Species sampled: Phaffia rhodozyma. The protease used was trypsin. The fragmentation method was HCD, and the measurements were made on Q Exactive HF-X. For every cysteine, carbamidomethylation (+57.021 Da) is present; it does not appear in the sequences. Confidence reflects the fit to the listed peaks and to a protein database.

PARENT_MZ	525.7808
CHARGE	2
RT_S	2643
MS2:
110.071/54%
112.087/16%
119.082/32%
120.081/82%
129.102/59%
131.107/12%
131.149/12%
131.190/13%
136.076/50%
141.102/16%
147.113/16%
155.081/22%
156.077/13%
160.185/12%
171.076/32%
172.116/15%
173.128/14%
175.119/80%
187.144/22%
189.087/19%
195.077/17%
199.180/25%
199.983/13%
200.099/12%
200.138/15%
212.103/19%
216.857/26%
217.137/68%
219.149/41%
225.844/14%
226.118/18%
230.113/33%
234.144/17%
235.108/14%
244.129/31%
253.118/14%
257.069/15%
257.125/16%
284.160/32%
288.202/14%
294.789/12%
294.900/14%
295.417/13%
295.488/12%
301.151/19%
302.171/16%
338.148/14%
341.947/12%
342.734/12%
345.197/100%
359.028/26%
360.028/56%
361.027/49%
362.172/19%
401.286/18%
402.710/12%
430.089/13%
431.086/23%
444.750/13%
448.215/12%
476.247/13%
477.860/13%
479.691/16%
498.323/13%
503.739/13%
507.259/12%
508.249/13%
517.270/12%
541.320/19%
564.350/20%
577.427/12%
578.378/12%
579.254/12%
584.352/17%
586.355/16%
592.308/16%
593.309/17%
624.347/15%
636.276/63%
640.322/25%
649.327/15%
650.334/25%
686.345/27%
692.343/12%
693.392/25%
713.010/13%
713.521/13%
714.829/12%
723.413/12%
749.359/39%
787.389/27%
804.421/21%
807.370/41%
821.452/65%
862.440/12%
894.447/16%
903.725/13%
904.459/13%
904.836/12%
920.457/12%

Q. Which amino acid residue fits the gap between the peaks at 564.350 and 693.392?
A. The interval measures 129.042 and matches glutamate (E), residue mass 129.043.

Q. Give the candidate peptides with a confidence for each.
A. TQQEYLLR
Assignment confidence: near certain

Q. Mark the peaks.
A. imm R-NH3 112.087, imm Y 136.076, y1 175.119, b2-H2O 212.103, b2 230.113, y2 288.202, y3 401.286, parent-NH3^2 517.270, y4 564.350, y5 693.392, y6-NH3 804.421, y6 821.452